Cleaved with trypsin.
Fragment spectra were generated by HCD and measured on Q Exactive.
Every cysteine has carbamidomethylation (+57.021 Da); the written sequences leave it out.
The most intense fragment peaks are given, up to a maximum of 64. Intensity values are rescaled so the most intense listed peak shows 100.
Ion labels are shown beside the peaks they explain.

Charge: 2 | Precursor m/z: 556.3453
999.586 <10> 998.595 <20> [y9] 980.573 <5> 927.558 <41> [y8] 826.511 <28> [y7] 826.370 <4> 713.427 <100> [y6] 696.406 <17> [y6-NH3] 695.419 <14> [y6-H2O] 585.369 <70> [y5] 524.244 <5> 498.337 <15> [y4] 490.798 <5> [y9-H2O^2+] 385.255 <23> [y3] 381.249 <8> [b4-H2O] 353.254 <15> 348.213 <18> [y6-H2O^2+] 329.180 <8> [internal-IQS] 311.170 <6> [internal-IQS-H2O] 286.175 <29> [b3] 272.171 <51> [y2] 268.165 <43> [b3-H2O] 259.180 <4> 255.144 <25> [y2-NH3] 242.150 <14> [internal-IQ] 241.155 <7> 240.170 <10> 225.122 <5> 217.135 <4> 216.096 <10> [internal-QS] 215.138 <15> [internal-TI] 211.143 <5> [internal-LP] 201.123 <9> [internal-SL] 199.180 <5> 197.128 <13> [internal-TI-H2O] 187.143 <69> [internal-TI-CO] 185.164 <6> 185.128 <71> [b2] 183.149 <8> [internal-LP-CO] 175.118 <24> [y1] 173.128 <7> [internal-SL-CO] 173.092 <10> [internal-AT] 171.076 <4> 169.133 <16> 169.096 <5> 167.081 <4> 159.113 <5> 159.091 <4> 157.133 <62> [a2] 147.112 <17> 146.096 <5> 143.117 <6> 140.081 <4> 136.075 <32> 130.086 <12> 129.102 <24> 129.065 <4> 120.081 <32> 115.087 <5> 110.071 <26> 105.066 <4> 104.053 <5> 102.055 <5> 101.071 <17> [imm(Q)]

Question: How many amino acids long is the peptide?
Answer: Its length is 10 residues.

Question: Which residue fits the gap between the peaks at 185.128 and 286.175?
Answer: The separation is 101.047, consistent with threonine (T) at residue mass 101.048.

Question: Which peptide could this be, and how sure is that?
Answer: IATIQSLLPR [firm, 99%]

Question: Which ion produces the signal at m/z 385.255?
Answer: At m/z 385.255: y3, corresponding to the last 3 residues (LPR), charge 1+.

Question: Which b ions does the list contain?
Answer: b2 and b3.